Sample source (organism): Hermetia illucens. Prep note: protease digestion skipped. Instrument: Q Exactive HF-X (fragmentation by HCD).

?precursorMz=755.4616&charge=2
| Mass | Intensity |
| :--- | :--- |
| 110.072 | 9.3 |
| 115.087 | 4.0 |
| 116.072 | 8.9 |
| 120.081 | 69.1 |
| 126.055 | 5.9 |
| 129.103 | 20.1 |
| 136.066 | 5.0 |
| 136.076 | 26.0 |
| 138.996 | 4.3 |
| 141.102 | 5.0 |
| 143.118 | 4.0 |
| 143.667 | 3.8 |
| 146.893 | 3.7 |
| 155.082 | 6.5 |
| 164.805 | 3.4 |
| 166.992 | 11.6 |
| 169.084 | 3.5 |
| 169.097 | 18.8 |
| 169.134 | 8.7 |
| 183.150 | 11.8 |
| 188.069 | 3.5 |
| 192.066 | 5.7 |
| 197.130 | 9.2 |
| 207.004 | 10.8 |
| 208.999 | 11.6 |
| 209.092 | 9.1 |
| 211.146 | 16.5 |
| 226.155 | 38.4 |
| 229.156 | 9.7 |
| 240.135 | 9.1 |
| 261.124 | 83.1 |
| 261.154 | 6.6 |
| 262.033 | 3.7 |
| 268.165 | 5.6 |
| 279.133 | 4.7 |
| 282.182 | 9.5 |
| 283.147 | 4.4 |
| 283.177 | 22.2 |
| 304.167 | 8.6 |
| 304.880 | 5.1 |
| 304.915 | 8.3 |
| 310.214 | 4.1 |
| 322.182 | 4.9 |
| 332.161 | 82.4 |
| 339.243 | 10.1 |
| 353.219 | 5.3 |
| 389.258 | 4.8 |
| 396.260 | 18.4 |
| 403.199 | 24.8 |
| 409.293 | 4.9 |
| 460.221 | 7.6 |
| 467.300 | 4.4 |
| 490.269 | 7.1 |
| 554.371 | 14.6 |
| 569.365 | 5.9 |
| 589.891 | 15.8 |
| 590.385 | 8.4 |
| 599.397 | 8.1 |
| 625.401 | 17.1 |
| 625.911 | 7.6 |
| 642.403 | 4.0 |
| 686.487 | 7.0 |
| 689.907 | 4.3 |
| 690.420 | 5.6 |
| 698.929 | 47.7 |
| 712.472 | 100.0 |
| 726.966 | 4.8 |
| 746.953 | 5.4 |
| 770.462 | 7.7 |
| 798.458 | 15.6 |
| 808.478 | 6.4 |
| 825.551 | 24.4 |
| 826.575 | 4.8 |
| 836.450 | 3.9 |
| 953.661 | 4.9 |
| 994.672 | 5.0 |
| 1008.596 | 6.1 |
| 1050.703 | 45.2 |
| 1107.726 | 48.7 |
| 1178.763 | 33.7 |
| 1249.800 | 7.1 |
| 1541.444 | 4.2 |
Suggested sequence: [Acetyl]-AFAAGPKIPIITRL, very high, 99%
PTMs: acetylation on the N-terminus; Formula: C72H120N18O17; Calculated monoisotopic mass: 1508.9079 Da; Error: +0.5 ppm; Bond coverage: 11 of 13; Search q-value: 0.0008; From protein: Beta-lactamase-like protein 2 homolog (HERILL_LOCUS13424, A0A7R8V1C5); Position in protein: 2-15; Taxon: Hermetia illucens; Observed mass: 1508.909 Da; Order taken from the database: P9-I10, T12-R13
Ion assignments:
mz,ion
712.47,y(6)
261.12,b(2)
332.16,b(3)
120.08,immonium F
1107.73,y(10)
698.93,y(13)²⁺
1050.70,y(9)
226.16,internal PK
1178.76,y(11)
403.20,b(4)
825.55,y(7)
283.18,internal GPK
396.26,internal GPKI
625.40,y(12)²⁺
211.15,internal IP
589.89,y(11)²⁺
798.46,b(8)
554.37,y(10)²⁺
183.15,internal IP-CO
304.17,a(3)
460.22,b(5)
1249.80,y(12)
155.08,internal GP
1008.60,b(10)
690.42,y(13)-NH3²⁺
746.95,precursor-NH3²⁺
953.66,y(8)
389.26,y(3)
689.91,b(13)²⁺